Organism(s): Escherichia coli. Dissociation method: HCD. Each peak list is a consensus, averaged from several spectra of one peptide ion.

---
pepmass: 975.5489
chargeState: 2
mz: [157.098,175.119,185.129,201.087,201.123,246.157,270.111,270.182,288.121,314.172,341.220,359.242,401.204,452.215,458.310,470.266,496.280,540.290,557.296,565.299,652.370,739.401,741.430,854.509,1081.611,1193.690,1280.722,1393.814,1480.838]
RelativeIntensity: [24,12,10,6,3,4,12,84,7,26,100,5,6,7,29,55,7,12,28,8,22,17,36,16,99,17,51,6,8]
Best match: [Carbamyl]-IIAESISLPEIPADVLAR
Reliability: 99%
Competing matches: none found
Molecular formula: C87H148N22O28
Theoretical neutral mass: 1949.0833 Da
Explained intensity: 82%
Protein's organism: Escherichia coli
Fragment assignments:
157.098 → b_1
175.119 → y_1
185.129 → internal IA
201.087 → internal AE
201.123 → internal SI
246.157 → y_2
270.111 → internal AES-H2O
270.182 → b_2
288.121 → internal AES
314.172 → internal IAE
341.220 → b_3
359.242 → y_3
401.204 → internal IAES
458.310 → y_4
470.266 → b_4
496.280 → internal PADVL
557.296 → b_5
652.370 → b_6-H2O
739.401 → b_7-H2O
741.430 → y_7
854.509 → y_8
1193.690 → y_11
1280.722 → y_12
1393.814 → y_13
1480.838 → y_14